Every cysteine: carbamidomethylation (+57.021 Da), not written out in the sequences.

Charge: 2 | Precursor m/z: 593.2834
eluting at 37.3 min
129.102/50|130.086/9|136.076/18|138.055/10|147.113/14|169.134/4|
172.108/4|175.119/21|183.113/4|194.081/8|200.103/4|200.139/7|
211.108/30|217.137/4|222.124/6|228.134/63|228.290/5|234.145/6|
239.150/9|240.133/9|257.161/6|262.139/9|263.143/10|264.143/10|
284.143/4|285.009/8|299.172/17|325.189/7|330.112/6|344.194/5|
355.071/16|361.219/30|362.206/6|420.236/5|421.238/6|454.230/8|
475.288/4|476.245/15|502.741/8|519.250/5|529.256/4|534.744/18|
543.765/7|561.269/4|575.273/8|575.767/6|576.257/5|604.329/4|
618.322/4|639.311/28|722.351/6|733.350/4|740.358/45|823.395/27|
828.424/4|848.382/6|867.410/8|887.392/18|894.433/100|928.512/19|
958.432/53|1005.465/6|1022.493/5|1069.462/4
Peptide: VQAM(ox)TYDSVR
Assignment confidence: 99%
Other candidates: none
Share of listed intensity explained: 61% | Cleavages seen: 7 of 9 | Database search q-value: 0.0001 | Measured neutral mass: 1184.552 Da | Residues the ladder does not order: V1-Q2, S8-V9
Peak assignments:
129.102/50 = none|130.086/9 = none|136.076/18 = imm. Y|138.055/10 = none|147.113/14 = none|169.134/4 = none|
172.108/4 = int QA-CO|175.119/21 = y1|183.113/4 = none|194.081/8 = none|200.103/4 = int QA|200.139/7 = a2|
211.108/30 = b2-NH3|217.137/4 = none|222.124/6 = none|228.134/63 = b2|228.290/5 = none|234.145/6 = none|
239.150/9 = none|240.133/9 = none|257.161/6 = y2-NH3|262.139/9 = none|263.143/10 = none|264.143/10 = none|
284.143/4 = none|285.009/8 = none|299.172/17 = b3|325.189/7 = none|330.112/6 = none|344.194/5 = y3-NH3|
355.071/16 = none|361.219/30 = y3|362.206/6 = none|420.236/5 = none|421.238/6 = none|454.230/8 = none|
475.288/4 = none|476.245/15 = y4|502.741/8 = none|519.250/5 = none|529.256/4 = none|534.744/18 = y9-H2O²⁺|
543.765/7 = none|561.269/4 = none|575.273/8 = none|575.767/6 = none|576.257/5 = none|604.329/4 = none|
618.322/4 = none|639.311/28 = y5|722.351/6 = y6-H2O|733.350/4 = none|740.358/45 = y6|823.395/27 = y7-CH4SO|
828.424/4 = none|848.382/6 = b8-CH4SO|867.410/8 = none|887.392/18 = y7|894.433/100 = y8-CH4SO|928.512/19 = none|
958.432/53 = y8|1005.465/6 = none|1022.493/5 = y9-CH4SO|1069.462/4 = y9-NH3

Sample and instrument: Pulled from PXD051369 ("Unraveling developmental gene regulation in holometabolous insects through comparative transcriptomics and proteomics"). Derived from Bombyx mori. Protein digestion was performed with trypsin. Instrument = Orbitrap Exploris 480; fragmentation = HCD.